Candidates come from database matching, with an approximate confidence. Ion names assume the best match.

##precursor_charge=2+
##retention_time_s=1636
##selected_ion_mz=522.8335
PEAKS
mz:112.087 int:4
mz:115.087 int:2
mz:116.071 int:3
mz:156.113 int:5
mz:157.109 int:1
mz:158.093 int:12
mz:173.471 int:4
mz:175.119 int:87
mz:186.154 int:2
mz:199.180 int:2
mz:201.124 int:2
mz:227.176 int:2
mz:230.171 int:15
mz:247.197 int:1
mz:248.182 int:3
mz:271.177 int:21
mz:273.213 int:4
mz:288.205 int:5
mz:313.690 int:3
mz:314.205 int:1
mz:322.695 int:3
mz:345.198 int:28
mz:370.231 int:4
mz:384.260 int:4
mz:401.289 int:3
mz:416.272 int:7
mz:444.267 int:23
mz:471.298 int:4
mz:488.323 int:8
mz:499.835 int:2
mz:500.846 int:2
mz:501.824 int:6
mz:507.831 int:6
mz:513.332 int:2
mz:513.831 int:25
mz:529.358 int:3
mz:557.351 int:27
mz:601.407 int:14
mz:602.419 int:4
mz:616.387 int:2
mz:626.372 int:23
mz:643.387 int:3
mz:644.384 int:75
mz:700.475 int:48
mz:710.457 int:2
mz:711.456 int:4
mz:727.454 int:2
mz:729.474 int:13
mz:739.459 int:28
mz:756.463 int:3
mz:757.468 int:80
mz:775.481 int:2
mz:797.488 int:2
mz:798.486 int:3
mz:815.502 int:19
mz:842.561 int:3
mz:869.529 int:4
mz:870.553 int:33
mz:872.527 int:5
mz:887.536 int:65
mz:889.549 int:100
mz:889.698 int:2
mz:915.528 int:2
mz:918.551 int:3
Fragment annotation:
m/z 175.119: y(1) +R
m/z 288.205: y(2) +L
m/z 401.289: y(3) +L
m/z 488.323: y(4) +S
m/z 601.407: y(5) +I
m/z 700.475: y(6) +V
m/z 345.198: b(1) +(tmt)-D
m/z 444.267: b(2) +V
m/z 557.351: b(3) +I
m/z 644.384: b(4) +S
m/z 757.468: b(5) +L
m/z 870.553: b(6) +L
m/z 157.109: y(1)-H2O
m/z 158.093: y(1)-NH3
m/z 271.177: y(2)-NH3
m/z 384.260: y(3)-NH3
m/z 471.298: y(4)-NH3
m/z 626.372: b(4)-H2O
m/z 739.459: b(5)-H2O
m/z 416.272: a(2)
m/z 529.358: a(3)
m/z 616.387: a(4)
m/z 729.474: a(5)
m/z 842.561: a(6)
m/z 513.831: p-H2O++
m/z 199.180: int(LL-CO)
m/z 201.124: int(IS)
m/z 227.176: int(LL)
m/z 112.087: immonium R-NH3
m/z 230.171: whole tag
Proposed peptide: (tmt)-DVISLLR
Confidence in the match: very strong, 99%
Mods: a TMT 6/10/11-plex tag on the N-terminus | Molecular formula: C44[13C]4H86N11[15N]O13 | Calculated monoisotopic mass: 1043.6542 Da | Precursor mass error: -1.7 ppm | Bonds covered: 6 of 6 | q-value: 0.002 | Observed mass: 1043.652 Da

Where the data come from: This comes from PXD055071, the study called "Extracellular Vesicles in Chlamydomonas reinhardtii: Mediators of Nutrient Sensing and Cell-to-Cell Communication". Taxon: Chlamydomonas reinhardtii. Cells grown in TAP or nitrogen-free TAP under continuous light at 25 °C; extracellular vesicles isolated from culture medium and proteins analysed by LC-MS/MS on an Orbitrap Fusion. Sample details: material: extracellular vesicles from culture medium. Digestion was done with trypsin. Fragmentation was carried out by HCD, with Orbitrap Fusion as the instrument.